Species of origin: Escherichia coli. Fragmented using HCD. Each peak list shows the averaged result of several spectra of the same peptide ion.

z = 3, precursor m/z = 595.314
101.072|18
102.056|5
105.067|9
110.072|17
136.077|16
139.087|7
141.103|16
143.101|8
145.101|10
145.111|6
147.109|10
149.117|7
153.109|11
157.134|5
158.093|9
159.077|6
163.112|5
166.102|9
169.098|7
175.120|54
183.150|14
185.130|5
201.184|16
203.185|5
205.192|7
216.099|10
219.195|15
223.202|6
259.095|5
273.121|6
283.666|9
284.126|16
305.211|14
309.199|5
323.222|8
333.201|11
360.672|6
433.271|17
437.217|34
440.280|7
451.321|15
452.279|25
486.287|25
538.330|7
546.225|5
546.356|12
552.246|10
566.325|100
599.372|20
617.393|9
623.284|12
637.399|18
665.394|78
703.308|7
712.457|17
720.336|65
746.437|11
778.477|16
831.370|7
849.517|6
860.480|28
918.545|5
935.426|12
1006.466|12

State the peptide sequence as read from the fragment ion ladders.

The precursor ion at m/z 595.314 carries charge 3+, so its neutral mass is 1782.920 Da.

y series, C-terminal residue first, counted from water plus a proton (19.018):
y1 175.120: +156.102 = R
y3 437.217: +262.097 = possibly D + F, or M + M
y4 552.246: +115.029 = D
y5 623.284: +71.038 = A
y6 720.336: +97.052 = P
y8 935.426: +215.090 = possibly N + T, or Q + S
y9 1006.466: +71.040 = A
From the end of the y ladder to the whole peptide (MH+): 777.46 = a gap (residues unknown)

b ions: N-terminus first, starting mass one proton (1.007):
b1 452.279: +451.272 = F with the terminal +304.21
b2 566.325: +114.046 = N
b3 665.394: +99.069 = V
b4 778.477: +113.083 = L/I
b5 849.517: +71.040 = A

Partial sequence: [+304.2054]-FNVLA(215.090 Da)PAD(262.097 Da)R. I and L are not distinguished.

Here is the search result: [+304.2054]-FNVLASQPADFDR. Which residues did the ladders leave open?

The gap of 215.090 is SQ, calculated 215.091.
The gap of 262.097 is FD, calculated 262.095.
The whole peptide comes to 1782.921 Da, against 1782.920 measured.

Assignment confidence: confident, 99%
Matched peaks: imm. Q (101.072); PA-CO internal (141.103); LA-CO internal (157.134); y1-NH3 (158.093); AS internal (159.077); PA internal (169.098); y1 (175.120); LA internal (185.130); SQ internal (216.099); y2-NH3 (273.121); PAD internal (284.126); cleaved tag (305.211); y6++ (360.672); y3 (437.217); b1 (452.279); a2 (538.330); PADFD internal (546.225); y4 (552.246); b2 (566.325); y5 (623.284); a3 (637.399); b3 (665.394); y6-NH3 (703.308); y6 (720.336); b4 (778.477); y7-NH3 (831.370); b5 (849.517); b6-H2O (918.545); y8 (935.426); y9 (1006.466)